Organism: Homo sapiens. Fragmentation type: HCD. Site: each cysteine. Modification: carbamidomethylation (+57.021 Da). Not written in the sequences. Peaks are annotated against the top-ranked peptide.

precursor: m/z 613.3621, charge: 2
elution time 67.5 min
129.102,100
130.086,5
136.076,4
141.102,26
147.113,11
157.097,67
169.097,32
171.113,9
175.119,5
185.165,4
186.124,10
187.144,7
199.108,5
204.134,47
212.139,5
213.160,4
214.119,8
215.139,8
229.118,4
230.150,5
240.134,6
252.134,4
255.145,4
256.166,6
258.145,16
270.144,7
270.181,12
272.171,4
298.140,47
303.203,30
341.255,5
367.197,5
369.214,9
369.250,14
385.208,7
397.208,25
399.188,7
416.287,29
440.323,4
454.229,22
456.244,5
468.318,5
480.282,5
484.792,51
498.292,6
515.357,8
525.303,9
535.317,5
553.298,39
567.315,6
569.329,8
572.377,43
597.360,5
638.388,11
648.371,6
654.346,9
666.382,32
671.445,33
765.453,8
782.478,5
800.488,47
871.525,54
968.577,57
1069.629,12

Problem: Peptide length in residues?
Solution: Its length is 12 residues.

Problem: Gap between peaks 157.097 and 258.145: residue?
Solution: Subtraction gives 101.048, which matches the residue mass of threonine (T) (101.048).

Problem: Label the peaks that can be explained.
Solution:
| m/z | ion |
|---|---|
| 147.113 | y1+ +K |
| 204.134 | y2+ +G |
| 303.203 | y3+ +V |
| 416.287 | y4+ +L |
| 515.357 | y5+ +V |
| 572.377 | y6+ +G |
| 671.445 | y7+ +V |
| 800.488 | y8+ +E |
| 871.525 | y9+ +A |
| 968.577 | y10+ +P |
| 484.792 | y10++ |
| 1069.629 | y11+ +T |
| 535.317 | y11++ |
| 157.097 | b1+ +[Carbamyl]-I |
| 258.145 | b2+ +T |
| 654.346 | b6+ |
| 130.086 | y1-NH3+ |
| 186.124 | y2-H2O+ |
| 782.478 | y8-H2O+ |
| 240.134 | b2-H2O+ |
| 129.102 | a1+ |
| 230.150 | a2+ |
| 141.102 | internal-PA-CO |
| 169.097 | internal-PA |
| 171.113 | internal-TP-CO |
| 185.165 | internal-VL-CO |
| 199.108 | internal-TP |
| 213.160 | internal-VL |
| 229.118 | internal-EV |
| 252.134 | internal-TPA-H2O |
| 256.166 | internal-VGV |
| 270.144 | internal-TPA |
| 270.181 | internal-GVL |
| 298.140 | internal-PAE |
| 369.250 | internal-VGVL |
| 385.208 | internal-EVGV |
| 397.208 | internal-PAEV |
| 399.188 | internal-TPAE |
| 454.229 | internal-PAEVG |
| 553.298 | internal-PAEVGV |

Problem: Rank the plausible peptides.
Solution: [Carbamyl]-ITPAEVGVLVGK (99%)